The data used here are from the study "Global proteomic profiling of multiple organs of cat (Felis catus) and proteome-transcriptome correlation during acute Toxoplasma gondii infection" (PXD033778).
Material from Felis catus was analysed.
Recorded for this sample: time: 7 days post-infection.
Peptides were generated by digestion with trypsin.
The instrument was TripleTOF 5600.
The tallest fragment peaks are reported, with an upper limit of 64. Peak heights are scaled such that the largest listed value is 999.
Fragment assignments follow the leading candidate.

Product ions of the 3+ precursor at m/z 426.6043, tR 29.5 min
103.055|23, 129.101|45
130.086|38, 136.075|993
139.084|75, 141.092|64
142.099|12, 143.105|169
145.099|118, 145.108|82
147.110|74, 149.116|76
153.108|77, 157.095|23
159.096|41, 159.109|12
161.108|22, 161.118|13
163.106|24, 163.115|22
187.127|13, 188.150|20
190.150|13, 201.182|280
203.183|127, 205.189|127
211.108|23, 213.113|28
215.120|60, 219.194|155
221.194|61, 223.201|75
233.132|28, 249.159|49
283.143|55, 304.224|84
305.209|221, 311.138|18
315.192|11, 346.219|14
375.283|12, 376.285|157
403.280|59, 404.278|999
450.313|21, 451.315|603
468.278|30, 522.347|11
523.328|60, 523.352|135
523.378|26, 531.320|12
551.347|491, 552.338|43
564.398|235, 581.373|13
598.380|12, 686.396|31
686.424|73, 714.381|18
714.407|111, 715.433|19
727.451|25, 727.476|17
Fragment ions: 451.315 [y1], 564.398 [y2], 714.407 [b5]
Rank 1: (itraq8)-GPAPSLK(itraq8)
Posterior probability: 0.80
Neutral mass: 1276.791 Da